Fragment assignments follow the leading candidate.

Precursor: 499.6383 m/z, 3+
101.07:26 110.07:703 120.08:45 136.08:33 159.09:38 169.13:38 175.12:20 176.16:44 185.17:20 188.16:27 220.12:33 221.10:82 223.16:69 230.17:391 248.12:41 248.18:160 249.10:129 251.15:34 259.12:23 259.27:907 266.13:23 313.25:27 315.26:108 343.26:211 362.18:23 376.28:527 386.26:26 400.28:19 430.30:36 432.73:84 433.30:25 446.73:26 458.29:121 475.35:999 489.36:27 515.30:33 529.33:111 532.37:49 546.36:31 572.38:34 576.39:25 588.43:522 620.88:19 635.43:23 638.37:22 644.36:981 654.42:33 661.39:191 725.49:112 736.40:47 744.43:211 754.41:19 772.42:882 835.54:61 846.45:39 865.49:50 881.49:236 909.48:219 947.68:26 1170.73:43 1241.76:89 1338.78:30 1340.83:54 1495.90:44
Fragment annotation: 376.28 (y1+); 475.35 (y2+); 588.43 (y3+); 725.49 (y4+); 343.26 (b1+); 529.33 (b2+); 644.36 (b3+); 772.42 (b4+); 909.48 (b5+); 754.41 (b4-H2O+); 446.73 (b5-NH3++); 315.26 (a1+); 744.43 (a4+); 881.49 (a5+); 223.16 (internal HI-CO); 251.15 (internal HI); 266.13 (internal QH); 101.07 (immonium Q); 110.07 (immonium H); 159.09 (immonium W); 230.17 (intact tag)
Ranked matches:
- (tmt)-IWDQHIVK(tmt) | 0.99
Modifications: a TMT 6/10/11-plex tag on the N-terminus and a TMT 6/10/11-plex tag on K8
Formula: C65[13C]8H115N15[15N]2O16
Mass error: +0.9 ppm
Explained intensity: 69%
Cleavages seen: 7 of 7
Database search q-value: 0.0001
From protein: 3-isopropylmalate dehydratase large subunit (leuC, P80858)
Position in protein: 10-17
Species: Bacillus subtilis
Neutral mass: 1495.893 Da
Stretches of unproven order: none

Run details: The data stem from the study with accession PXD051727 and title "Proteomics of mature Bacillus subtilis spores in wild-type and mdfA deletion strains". The sample was obtained from Bacillus subtilis PY79. Sample conditions: strain: PY79; material: mature spores; extract: high pH reversed-phase peptide fraction; fraction: 6. Peptides were produced with trypsin as the protease. The mass spectrometer used for acquisition was Orbitrap Fusion.